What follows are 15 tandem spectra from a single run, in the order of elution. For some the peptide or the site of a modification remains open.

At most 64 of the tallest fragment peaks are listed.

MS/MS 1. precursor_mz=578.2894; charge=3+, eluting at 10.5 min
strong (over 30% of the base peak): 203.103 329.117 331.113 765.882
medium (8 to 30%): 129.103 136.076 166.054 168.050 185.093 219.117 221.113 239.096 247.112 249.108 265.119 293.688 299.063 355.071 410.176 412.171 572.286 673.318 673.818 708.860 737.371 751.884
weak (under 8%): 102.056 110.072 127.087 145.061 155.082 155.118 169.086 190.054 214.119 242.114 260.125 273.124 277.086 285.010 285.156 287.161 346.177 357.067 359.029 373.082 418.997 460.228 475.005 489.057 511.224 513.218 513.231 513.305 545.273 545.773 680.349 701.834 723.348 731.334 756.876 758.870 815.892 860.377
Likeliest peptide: KGPGPGGPGGAGGARGGAGGGPS - uncertain
Measured neutral mass: 1731.846 Da
Marked peaks:
- 185.093: y2-H2O+
- 203.103: y2+
- 242.114: y3-H2O+
- 260.125: y3+
- 572.286: parent-H2O+++
- 680.349: b18++
- 708.860: b19++
- 737.371: b20++
- 756.876: b21-H2O++
- 765.882: b21++

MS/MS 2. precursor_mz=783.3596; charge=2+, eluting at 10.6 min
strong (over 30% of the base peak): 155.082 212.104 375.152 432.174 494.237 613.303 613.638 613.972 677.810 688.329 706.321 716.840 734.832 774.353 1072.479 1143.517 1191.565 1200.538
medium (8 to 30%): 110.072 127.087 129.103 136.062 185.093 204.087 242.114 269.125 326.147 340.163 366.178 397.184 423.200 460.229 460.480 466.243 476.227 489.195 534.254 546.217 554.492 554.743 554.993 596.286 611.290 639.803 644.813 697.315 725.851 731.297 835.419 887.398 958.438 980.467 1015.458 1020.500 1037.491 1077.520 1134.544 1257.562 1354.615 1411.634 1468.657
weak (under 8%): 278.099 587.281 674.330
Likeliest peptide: PGGPGGAGGARGGAGGGPSGD - secure
Explained intensity: 79% | Measured neutral mass: 1564.705 Da | Residues the ladder does not order: G12-A14
Marked peaks:
- 127.087: a2+
- 155.082: b2+
- 185.093: internal-PS
- 212.104: b3+
- 242.114: internal-GPS
- 269.125: internal-GGPG
- 278.099: y3+
- 340.163: internal-PGGAG
- 366.178: b5+
- 375.152: y4+
- 397.184: internal-PGGAGG
- 423.200: b6+
- 432.174: y5+
- 466.243: a7+
- 476.227: b7-H2O+
- 489.195: y6+
- 494.237: b7+
- 546.217: y7+
- 587.281: b17-H2O++
- 596.286: b17++
- 644.813: b18++
- 677.810: y18++
- 688.329: b19++
- 697.315: y19-H2O++
- 706.321: y19++
- 716.840: b20++
- 731.297: y10+
- 734.832: y20++
- 774.353: parent-H2O++
- 835.419: b11+
- 887.398: y11+
- 958.438: y12+
- 1015.458: y13+
- 1020.500: b14+
- 1072.479: y14+
- 1077.520: b15+
- 1134.544: b16+
- 1143.517: y15+
- 1191.565: b17+
- 1200.538: y16+
- 1257.562: y17+
- 1354.615: y18+
- 1411.634: y19+
- 1468.657: y20+

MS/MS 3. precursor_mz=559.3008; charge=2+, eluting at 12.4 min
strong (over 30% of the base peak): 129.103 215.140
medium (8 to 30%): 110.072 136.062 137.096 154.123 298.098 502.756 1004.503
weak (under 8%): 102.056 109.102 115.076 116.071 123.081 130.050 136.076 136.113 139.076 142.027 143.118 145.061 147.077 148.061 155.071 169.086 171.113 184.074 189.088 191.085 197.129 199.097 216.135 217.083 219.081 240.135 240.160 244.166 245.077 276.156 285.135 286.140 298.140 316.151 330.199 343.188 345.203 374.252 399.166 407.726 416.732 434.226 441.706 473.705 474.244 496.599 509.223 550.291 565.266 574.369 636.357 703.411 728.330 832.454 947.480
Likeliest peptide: LGDEETVRKA - secure
Explained intensity: 17% | Measured neutral mass: 1116.587 Da | Residues the ladder does not order: T6-V7, R8-A10
Marked peaks:
- 102.056: imm. E
- 143.118: a2+
- 171.113: b2+
- 286.140: b3+
- 374.252: y3+
- 407.726: y7-H2O++
- 416.732: y7++
- 474.244: y8++
- 502.756: y9++
- 550.291: parent-H2O++
- 574.369: y5+
- 703.411: y6+
- 832.454: y7+
- 947.480: y8+
- 1004.503: y9+

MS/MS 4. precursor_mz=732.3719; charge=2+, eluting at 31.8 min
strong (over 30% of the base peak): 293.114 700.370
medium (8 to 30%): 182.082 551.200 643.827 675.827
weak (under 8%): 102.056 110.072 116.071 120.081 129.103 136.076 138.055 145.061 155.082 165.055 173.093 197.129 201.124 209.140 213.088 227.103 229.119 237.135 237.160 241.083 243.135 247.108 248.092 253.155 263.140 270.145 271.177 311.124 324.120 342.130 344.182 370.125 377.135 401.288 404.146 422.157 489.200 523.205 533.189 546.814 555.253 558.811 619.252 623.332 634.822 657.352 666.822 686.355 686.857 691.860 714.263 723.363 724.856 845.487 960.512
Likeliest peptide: AM[+15.9949]ERDGSSGGVIRL - probable
Explained intensity: 40% | Measured neutral mass: 1462.729 Da | Residues the ladder does not order: A1-M2, G6-V11, I12-R13
Marked peaks:
- 102.056: imm. E
- 155.082: b2-CH4SO+
- 271.177: y2-NH3+
- 401.288: y3+
- 555.253: b5-CH4SO+
- 558.811: y11++
- 619.252: b5+
- 623.332: y12++
- 666.822: b13++
- 700.370: parent-CH4SO++
- 723.363: parent-H2O++
- 845.487: y9+
- 960.512: y10+

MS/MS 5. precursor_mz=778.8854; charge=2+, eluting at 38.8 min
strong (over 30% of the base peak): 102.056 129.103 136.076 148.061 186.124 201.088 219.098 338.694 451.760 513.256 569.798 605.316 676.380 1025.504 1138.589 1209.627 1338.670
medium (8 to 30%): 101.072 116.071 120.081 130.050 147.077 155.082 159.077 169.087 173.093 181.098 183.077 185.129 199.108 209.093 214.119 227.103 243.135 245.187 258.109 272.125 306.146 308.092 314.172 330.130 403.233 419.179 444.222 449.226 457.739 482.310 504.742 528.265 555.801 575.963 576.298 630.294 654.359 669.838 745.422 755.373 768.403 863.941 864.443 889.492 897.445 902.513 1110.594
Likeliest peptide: SAERPLNEQIAEAE - secure
Explained intensity: 54% | Measured neutral mass: 1555.756 Da | Residues the ladder does not order: S1-A2, E3-R4, P5-L6
Marked peaks:
- 101.072: imm. Q
- 102.056: imm. E
- 130.050: y1-H2O+
- 148.061: y1+
- 159.077: b2+
- 185.129: internal-IA
- 201.088: y2-H2O+
- 219.098: y2+
- 258.109: internal-EQ
- 272.125: internal-AEA
- 314.172: internal-IAE
- 330.130: y3-H2O+
- 419.179: y4+
- 444.222: b4+
- 449.226: b8++
- 504.742: b9-NH3++
- 513.256: b9++
- 569.798: b10++
- 605.316: b11++
- 654.359: b6+
- 669.838: b12++
- 768.403: b7+
- 897.445: b8+
- 1025.504: b9+
- 1110.594: a10+
- 1138.589: b10+
- 1209.627: b11+
- 1338.670: b12+

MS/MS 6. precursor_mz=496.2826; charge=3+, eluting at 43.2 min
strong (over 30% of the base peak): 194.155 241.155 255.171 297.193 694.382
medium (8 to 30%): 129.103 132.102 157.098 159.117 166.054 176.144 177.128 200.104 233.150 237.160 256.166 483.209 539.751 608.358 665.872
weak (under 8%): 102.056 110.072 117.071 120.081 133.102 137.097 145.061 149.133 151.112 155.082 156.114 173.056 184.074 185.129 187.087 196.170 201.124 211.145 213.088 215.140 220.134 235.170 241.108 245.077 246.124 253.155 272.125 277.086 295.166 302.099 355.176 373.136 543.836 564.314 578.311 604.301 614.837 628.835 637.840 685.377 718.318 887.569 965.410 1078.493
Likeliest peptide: VGDEAQSKRGILTL - secure
Explained intensity: 25% | Measured neutral mass: 1485.826 Da | Residues the ladder does not order: A5-Q6, S7-L12
Marked peaks:
- 102.056: imm. E
- 129.103: a2+
- 132.102: y1+
- 157.098: b2+
- 215.140: y2-H2O+
- 233.150: y2+
- 272.125: b3+
- 302.099: internal-GDE
- 373.136: internal-GDEA
- 543.836: y10++
- 608.358: y11++
- 665.872: y12++
- 685.377: y13-H2O++
- 694.382: y13++
- 887.569: y8+

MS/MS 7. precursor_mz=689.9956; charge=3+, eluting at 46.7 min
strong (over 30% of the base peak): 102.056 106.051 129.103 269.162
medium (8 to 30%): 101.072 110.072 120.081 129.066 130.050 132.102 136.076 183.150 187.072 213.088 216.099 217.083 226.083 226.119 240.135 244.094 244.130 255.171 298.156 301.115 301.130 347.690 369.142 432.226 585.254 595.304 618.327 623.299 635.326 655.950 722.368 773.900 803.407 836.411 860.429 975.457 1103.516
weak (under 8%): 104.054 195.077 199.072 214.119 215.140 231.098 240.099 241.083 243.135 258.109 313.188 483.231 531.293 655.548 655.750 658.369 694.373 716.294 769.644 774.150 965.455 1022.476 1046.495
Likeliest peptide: GYRM[+15.9949]VVNEGADGGQSVYHI - secure
Explained intensity: 47% | Measured neutral mass: 2066.965 Da | Residues the ladder does not order: G1-V5, G13-Q14
Marked peaks:
- 101.072: imm. Q
- 102.056: imm. E
- 104.054: imm. M
- 110.072: imm. H
- 132.102: y1+
- 136.076: imm. Y
- 240.099: internal-EGA-H2O
- 244.094: internal-GAD
- 258.109: internal-EGA
- 269.162: y2+
- 301.115: internal-NEG
- 313.188: internal-VVN
- 432.226: y3+
- 483.231: b8++
- 531.293: y4+
- 595.304: a5+
- 618.327: y5+
- 623.299: b5+
- 658.369: b6-CH4SO+
- 694.373: a6+
- 722.368: b6+
- 803.407: y7+
- 836.411: b7+
- 860.429: y8+
- 965.455: b8+
- 975.457: y9+
- 1022.476: b9+
- 1046.495: y10+
- 1103.516: y11+

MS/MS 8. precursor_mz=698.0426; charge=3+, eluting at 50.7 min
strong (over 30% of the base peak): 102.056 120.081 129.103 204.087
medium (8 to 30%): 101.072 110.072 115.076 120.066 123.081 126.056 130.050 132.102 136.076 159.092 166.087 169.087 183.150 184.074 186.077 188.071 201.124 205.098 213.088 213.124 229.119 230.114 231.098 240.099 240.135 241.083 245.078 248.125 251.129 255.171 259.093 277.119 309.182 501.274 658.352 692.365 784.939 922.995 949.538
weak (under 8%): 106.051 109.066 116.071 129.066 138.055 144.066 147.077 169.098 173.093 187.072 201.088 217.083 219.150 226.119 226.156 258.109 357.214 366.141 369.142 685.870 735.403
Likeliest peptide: KLDEREAGITEKVVFEQT - probable
Explained intensity: 29% | Measured neutral mass: 2091.106 Da | Residues the ladder does not order: K1-D3, E4-K12, F15-E16
Marked peaks:
- 101.072: imm. Q
- 102.056: y1-H2O+
- 120.066: y1+
- 120.081: imm. F
- 230.114: y2-H2O+
- 231.098: y2-NH3+
- 240.099: internal-EAG-H2O
- 248.125: y2+
- 258.109: internal-EAG
- 357.214: b3+
- 685.870: b12++
- 692.365: parent-NH3+++
- 735.403: b13++
- 784.939: b14++
- 922.995: b16++

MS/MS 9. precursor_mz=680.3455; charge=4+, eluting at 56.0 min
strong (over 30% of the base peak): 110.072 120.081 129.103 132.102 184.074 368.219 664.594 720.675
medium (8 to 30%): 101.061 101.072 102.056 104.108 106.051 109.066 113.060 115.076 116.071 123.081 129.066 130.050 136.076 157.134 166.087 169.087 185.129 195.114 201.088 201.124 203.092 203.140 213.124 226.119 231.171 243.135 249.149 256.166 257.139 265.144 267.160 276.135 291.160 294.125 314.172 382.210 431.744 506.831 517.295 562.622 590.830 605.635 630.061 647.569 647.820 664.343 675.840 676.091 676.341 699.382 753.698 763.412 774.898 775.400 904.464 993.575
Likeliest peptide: AGFNKLGLM[+15.9949]RDDTLHETEDVKEAI - probable
Explained intensity: 42% | Measured neutral mass: 2717.353 Da | Residues the ladder does not order: A1-G2, N4-L14, T17-D19, K21-E22
Marked peaks:
- 101.072: a2+
- 102.056: imm. E
- 110.072: imm. H
- 120.081: imm. F
- 129.066: b2+
- 132.102: y1+
- 185.129: y2-H2O+
- 203.140: y2+
- 276.135: b3+
- 314.172: y3-H2O+
- 562.622: b15+++
- 605.635: b16+++
- 664.343: parent-CH4SO++++
- 664.594: parent-CH4SO++++ M+1
- 675.840: parent-H2O++++
- 676.091: parent-NH3++++
- 676.341: parent-NH3++++ M+1
- 720.675: b19+++
- 753.698: b20+++
- 774.898: b14++
- 775.400: b14++ M+1
- 904.464: y8+

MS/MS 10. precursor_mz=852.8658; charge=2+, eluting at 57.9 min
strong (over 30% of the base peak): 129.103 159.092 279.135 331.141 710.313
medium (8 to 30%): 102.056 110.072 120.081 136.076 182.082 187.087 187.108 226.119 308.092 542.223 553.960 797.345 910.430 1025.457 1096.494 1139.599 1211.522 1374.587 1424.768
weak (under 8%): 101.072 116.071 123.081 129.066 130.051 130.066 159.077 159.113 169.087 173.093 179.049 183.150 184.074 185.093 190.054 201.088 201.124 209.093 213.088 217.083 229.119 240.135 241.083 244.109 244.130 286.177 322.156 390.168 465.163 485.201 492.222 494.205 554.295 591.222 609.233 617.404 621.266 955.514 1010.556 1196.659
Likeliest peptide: SGWYDADLSPAGHEEA - secure
Explained intensity: 52% | Measured neutral mass: 1703.717 Da | Residues the ladder does not order: S1-W3, P10-A11, H13-A16
Marked peaks:
- 101.072: internal-AG-CO
- 102.056: imm. E
- 110.072: imm. H
- 129.066: internal-AG
- 136.076: imm. Y
- 159.092: imm. W
- 185.093: internal-SP
- 201.088: y2-H2O+
- 201.124: internal-LS
- 226.119: internal-PAG
- 229.119: internal-DL
- 244.109: internal-GW
- 331.141: b3+
- 390.168: y8-H2O++
- 465.163: internal-YDAD
- 485.201: y4+
- 492.222: internal-PAGHE
- 494.205: b4+
- 542.223: y5+
- 591.222: b5-H2O+
- 609.233: b5+
- 621.266: internal-PAGHEE
- 710.313: y7+
- 797.345: y8+
- 910.430: y9+
- 1025.457: y10+
- 1096.494: y11+
- 1211.522: y12+
- 1374.587: y13+

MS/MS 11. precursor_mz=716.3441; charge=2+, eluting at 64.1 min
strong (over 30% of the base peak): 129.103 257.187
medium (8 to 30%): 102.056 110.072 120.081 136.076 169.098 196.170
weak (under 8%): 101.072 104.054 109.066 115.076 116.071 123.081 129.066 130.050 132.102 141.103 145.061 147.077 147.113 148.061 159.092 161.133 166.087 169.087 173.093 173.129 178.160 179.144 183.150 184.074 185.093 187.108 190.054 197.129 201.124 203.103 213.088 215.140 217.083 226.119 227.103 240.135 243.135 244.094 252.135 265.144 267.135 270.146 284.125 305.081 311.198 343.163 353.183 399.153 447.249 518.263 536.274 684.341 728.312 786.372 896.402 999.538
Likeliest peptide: PADDLTDPAPATTF - secure
Explained intensity: 18% | Measured neutral mass: 1430.674 Da | Residues the ladder does not order: P1-A2, L5-D7, P8-A9, P10-T12
Marked peaks:
- 120.081: imm. F
- 141.103: a2+
- 166.087: y1+
- 169.098: b2+
- 267.135: y2+
- 284.125: b3+
- 399.153: b4+
- 518.263: y5-H2O+
- 536.274: y5+
- 728.312: b7+
- 896.402: b9+

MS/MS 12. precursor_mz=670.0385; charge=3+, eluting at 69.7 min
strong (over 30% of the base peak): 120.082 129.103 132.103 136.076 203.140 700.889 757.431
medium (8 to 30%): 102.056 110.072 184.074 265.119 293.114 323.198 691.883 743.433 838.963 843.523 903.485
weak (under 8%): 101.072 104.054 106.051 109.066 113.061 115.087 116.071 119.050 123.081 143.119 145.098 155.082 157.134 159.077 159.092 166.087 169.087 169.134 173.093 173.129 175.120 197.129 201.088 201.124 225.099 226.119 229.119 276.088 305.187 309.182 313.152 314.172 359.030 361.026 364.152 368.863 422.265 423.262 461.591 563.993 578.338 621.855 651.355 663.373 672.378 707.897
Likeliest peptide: KGLFRAAVPSGASTGIYEAL - probable
Explained intensity: 66% | Measured neutral mass: 2007.094 Da | Residues the ladder does not order: K1-V8, P9-A12
Marked peaks:
- 102.056: imm. E
- 120.082: imm. F
- 132.103: y1+
- 136.076: imm. Y
- 159.077: internal-AS
- 169.134: internal-VP-CO
- 173.093: internal-EA-CO
- 197.129: internal-VP
- 201.088: internal-EA
- 203.140: y2+
- 265.119: internal-YE-CO
- 293.114: internal-YE
- 313.152: internal-PSGA
- 314.172: y3-H2O+
- 364.152: internal-YEA
- 422.265: b8++
- 578.338: b12++
- 621.855: b13++
- 663.373: b14-H2O++
- 672.378: b14++
- 691.883: b15-H2O++
- 700.889: b15++
- 757.431: b16++
- 838.963: b17++
- 843.523: b8+
- 903.485: b18++

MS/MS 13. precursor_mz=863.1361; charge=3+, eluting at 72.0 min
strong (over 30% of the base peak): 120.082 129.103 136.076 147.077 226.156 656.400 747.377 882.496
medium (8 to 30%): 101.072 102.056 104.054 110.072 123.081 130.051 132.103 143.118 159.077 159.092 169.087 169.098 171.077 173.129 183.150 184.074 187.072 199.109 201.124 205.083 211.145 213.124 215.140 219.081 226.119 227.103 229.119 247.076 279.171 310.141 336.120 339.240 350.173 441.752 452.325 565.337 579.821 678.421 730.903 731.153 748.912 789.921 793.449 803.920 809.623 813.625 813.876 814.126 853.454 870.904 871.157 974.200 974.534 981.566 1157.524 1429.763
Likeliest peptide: ELRKGM[+15.9949]NTLVGYDLVPEPKIIDA - probable
Explained intensity: 36% | Measured neutral mass: 2586.386 Da | Residues the ladder does not order: E1-V10, G11-D13, P16-E17, P18-I21, D22-A23
Marked peaks:
- 102.056: a1+
- 104.054: imm. M
- 136.076: imm. Y
- 187.072: y2-H2O+
- 205.083: y2+
- 215.140: a2+
- 336.120: internal-GYD
- 339.240: internal-PKI
- 441.752: y8++
- 452.325: internal-PKII
- 565.337: internal-PEPKI
- 579.821: b10++
- 656.400: y6+
- 678.421: internal-PEPKII
- 747.377: b13++
- 803.920: b14++
- 853.454: b15++
- 882.496: y8+
- 981.566: y9+
- 1429.763: y13+

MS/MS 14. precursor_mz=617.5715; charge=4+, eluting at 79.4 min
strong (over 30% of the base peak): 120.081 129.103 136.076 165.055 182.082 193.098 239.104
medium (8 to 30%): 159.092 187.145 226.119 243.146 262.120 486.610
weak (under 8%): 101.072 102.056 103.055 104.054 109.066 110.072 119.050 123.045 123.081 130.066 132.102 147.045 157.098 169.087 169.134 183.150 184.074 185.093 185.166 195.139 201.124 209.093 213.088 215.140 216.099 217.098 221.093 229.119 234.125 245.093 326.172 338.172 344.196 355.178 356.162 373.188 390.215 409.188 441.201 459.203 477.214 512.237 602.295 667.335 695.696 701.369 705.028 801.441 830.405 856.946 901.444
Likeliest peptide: FNKPDIDAWELRKGMNTLVGY - probable
Explained intensity: 70% | Measured neutral mass: 2466.257 Da | Residues the ladder does not order: F1-N2, P4-D5, I6-D7, W9-L18
Marked peaks:
- 102.056: imm. E
- 104.054: imm. M
- 120.081: imm. F
- 129.103: internal-VG-CO
- 136.076: imm. Y
- 157.098: internal-VG
- 159.092: imm. W
- 182.082: y1+
- 185.093: internal-PD-CO
- 187.145: internal-TL-CO
- 201.124: internal-DI-CO
- 213.088: internal-PD
- 215.140: internal-TL
- 216.099: internal-NT
- 221.093: y2-H2O+
- 229.119: internal-DI
- 234.125: a2+
- 239.104: y2+
- 243.146: internal-NK
- 245.093: b2-NH3+
- 262.120: b2+
- 326.172: internal-PDI
- 338.172: y3+
- 373.188: b3-NH3+
- 390.215: b3+
- 441.201: internal-PDID
- 512.237: internal-PDIDA
- 602.295: b5+
- 830.405: b7+
- 901.444: b8+

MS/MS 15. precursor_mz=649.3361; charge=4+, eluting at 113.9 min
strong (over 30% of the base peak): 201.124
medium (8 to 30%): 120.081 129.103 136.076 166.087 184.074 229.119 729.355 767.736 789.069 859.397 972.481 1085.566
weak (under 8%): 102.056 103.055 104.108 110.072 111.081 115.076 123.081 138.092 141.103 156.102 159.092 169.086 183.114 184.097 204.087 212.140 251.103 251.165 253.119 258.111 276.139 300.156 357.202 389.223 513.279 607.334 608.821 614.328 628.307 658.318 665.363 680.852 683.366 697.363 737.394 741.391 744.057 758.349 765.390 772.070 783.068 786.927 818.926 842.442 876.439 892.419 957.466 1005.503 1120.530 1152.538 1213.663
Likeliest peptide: AGRDLTDYLM[+15.9949]KILTERGYNFTT - probable
Explained intensity: 18% | Measured neutral mass: 2593.315 Da | Residues the ladder does not order: A1-L5, K11-I12, L13-T22
Marked peaks:
- 102.056: y1-H2O+
- 120.081: imm. F
- 136.076: imm. Y
- 513.279: b5+
- 614.328: b6+
- 697.363: b12++
- 729.355: b7+
- 892.419: b8+
- 1005.503: b9+
- 1152.538: b10+

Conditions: The biological source of the sample is Mus musculus. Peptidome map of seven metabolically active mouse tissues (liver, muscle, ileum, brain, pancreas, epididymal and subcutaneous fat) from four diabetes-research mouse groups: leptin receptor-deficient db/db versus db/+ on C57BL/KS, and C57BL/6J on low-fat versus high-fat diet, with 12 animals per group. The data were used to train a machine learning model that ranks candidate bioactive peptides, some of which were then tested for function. Heat-stabilized tissue extracted with 0.5% acetic acid or 6 M urea, 10 kDa MWCO filtration, C8 StageTips, no reduction/alkylation; nano-LC C18 160 min gradient on Q Exactive/QE HF, top6 HCD DDA. The peptides went into the measurement without being digested by a protease. The spectra were recorded with HCD fragmentation.